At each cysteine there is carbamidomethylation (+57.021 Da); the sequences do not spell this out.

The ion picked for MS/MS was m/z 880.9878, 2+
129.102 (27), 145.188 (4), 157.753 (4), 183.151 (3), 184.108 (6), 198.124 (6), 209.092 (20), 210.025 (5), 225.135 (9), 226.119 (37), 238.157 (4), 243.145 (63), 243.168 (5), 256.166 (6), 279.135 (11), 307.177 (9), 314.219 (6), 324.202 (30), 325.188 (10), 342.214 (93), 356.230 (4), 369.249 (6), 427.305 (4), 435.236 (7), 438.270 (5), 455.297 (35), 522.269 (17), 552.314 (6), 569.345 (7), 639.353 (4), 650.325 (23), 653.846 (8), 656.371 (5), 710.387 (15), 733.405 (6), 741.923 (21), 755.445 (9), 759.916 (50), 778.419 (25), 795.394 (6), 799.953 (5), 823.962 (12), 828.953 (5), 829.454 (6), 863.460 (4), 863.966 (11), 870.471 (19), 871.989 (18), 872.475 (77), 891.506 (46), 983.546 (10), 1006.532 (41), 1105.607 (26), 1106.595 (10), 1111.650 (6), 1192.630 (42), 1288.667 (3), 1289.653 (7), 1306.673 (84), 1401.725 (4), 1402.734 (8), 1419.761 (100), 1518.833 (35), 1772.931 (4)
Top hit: NKVINSVDIKQSRPY
Estimated confidence: high
Mods: none; Mass error: +1.7 ppm; Share of listed intensity explained: 86%; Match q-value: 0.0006; From protein: WD repeat-containing protein 1 (WDR1, O75083); Neutral mass: 1759.961 Da; Residues whose order the peaks leave open: P14-Y15
Identified fragments:
| m/z | ion |
|---|---|
| 279.135 | y2 |
| 435.236 | y3 |
| 522.269 | y4 |
| 650.325 | y5 |
| 778.419 | y6 |
| 891.506 | y7 |
| 1006.532 | y8 |
| 1105.607 | y9 |
| 1192.630 | y10 |
| 1306.673 | y11 |
| 653.846 | y11 2+ |
| 1419.761 | y12 |
| 710.387 | y12 2+ |
| 1518.833 | y13 |
| 759.916 | y13 2+ |
| 823.962 | y14 2+ |
| 243.145 | b2 |
| 342.214 | b3 |
| 455.297 | b4 |
| 569.345 | b5 |
| 656.371 | b6 |
| 755.445 | b7 |
| 870.471 | b8 |
| 983.546 | b9 |
| 1111.650 | b10 |
| 741.923 | b13 2+ |
| 1288.667 | y11-H2O |
| 1289.653 | y11-NH3 |
| 1402.734 | y12-NH3 |
| 225.135 | b2-H2O |
| 226.119 | b2-NH3 |
| 324.202 | b3-H2O |
| 325.188 | b3-NH3 |
| 438.270 | b4-NH3 |
| 552.314 | b5-NH3 |
| 639.353 | b6-NH3 |
| 733.405 | b13-NH3 2+ |
| 314.219 | a3 |
| 427.305 | a4 |
| 871.989 | p-H2O 2+ |
| 872.475 | p-NH3 2+ |

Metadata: The sample analysed here came from Homo sapiens. Experimental condition: material: prefrontal cortex, sarkosyl-insoluble filament extract; clinical group: FTLD-TDP type C; extract: sarkosyl-insoluble, chymotrypsin digest; fraction: 4. The digesting enzyme was chymotrypsin. Run on Q Exactive Plus, fragmented with HCD.